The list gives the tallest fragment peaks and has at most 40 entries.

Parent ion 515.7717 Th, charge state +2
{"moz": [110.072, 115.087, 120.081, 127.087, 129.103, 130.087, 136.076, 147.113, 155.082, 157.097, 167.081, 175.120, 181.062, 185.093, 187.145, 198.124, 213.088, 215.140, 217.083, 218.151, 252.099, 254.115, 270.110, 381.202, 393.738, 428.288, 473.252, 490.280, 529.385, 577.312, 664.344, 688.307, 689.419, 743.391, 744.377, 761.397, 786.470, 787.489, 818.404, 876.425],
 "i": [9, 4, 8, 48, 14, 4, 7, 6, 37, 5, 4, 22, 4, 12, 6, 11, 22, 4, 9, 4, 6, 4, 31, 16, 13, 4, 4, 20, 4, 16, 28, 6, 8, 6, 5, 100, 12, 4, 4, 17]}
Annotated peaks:
y1: 175.120
a2: 217.083
y6(2+): 393.738
y4: 529.385
y5: 689.419
y6: 786.470
Candidate: DEPC[+57.0215]LLKR, probability 90%
Modifications: carbamidomethylation on C4
Elemental formula: C43H75N13O14S
Calculated mass: 1029.5277 Da
Precursor mass error: +1.1 ppm
Explained intensity: 12%
Protein match: Filamin-B (FLNB, O75369)
Stretches of unproven order: D1-E2, L5-K7

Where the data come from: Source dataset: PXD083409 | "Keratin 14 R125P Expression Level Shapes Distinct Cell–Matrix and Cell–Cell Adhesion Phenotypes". organism=Homo sapiens. Conditions of this sample: material: integrin adhesion complexes from keratinocytes; time: 72 h culture; extract: DTBP-crosslinked integrin adhesion complex isolation, in-gel trypsin digestion. Digestion was done with trypsin. The measurements were made on Q Exactive HF.